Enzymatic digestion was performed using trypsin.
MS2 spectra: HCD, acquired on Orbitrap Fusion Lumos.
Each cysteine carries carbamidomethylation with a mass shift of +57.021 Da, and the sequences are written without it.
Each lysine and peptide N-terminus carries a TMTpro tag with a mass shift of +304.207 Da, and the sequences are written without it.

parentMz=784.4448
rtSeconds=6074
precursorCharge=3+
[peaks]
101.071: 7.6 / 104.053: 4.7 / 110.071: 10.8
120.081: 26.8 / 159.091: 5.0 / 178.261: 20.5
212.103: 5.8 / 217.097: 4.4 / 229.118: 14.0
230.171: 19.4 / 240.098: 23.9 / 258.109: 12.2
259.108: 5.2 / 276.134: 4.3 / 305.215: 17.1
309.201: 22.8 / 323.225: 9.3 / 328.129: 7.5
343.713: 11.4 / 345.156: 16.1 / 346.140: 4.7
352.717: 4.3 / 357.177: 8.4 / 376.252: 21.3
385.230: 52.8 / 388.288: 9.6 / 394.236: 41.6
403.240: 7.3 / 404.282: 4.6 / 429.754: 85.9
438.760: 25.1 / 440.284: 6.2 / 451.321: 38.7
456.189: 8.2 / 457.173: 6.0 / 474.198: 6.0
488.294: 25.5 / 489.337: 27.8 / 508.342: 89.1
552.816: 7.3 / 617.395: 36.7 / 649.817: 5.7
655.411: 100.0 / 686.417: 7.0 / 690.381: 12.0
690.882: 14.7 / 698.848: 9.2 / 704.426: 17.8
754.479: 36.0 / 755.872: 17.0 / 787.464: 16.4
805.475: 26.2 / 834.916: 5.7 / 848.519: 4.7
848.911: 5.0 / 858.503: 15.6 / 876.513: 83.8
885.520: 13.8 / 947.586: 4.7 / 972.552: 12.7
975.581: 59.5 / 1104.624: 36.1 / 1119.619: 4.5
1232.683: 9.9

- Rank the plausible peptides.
  #1 ALQSTAVEQFSMVFGK (90%)

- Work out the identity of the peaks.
  101.071	imm. Q
104.053	imm. M
120.081	imm. F
229.118	internal-VE
240.098	internal-EQ-18
258.109	internal-EQ
276.134	internal-QF
305.215	cleaved tag
357.177	internal-VEQ
376.252	b1
451.321	y1
489.337	b2
508.342	y2
617.395	b3
655.411	y3
686.417	b4-18
704.426	b4
754.479	y4
787.464	b5-18
805.475	b5
848.519	a6
858.503	b6-18
876.513	b6
885.520	y5
947.586	a7
972.552	y6
975.581	b7
1104.624	b8
1119.619	y7
1232.683	b9